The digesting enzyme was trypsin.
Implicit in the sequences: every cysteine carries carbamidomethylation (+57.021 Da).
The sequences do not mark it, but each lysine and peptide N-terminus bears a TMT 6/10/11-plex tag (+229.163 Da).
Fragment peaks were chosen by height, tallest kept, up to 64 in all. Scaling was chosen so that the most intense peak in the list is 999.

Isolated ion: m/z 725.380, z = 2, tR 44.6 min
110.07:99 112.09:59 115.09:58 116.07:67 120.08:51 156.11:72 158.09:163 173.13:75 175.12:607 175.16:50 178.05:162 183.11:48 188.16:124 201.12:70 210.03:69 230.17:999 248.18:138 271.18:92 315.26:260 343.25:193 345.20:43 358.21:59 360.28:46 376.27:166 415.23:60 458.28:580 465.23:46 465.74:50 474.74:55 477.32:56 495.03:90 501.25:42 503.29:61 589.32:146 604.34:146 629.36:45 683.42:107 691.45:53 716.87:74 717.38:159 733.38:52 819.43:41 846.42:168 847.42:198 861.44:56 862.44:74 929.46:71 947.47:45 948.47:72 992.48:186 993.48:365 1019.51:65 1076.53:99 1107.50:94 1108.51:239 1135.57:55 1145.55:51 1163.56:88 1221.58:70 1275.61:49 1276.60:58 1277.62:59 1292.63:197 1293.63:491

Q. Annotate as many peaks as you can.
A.
175.12	y1 +R
503.29	y5
604.34	y6 +T
733.38	y7 +E
861.44	y8 +Q
992.48	y9 +M
1107.50	y10 +D
343.25	b1 +I
458.28	b2 +D
589.32	b3 +M
717.38	b4 +Q
846.42	b5 +E
947.47	b6 +T
158.09	y1-NH3
271.18	y2-NH3
358.21	y3-NH3
415.23	y4-NH3
929.46	b6-H2O
315.26	a1
716.87	parent-NH3++
112.09	immonium R-NH3
230.17	cleaved tag

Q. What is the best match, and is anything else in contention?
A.
  IDMQETAGSLR [near certain]

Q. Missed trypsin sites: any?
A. None present.

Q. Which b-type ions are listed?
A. b1, b2, b3, b4, b5 and b6.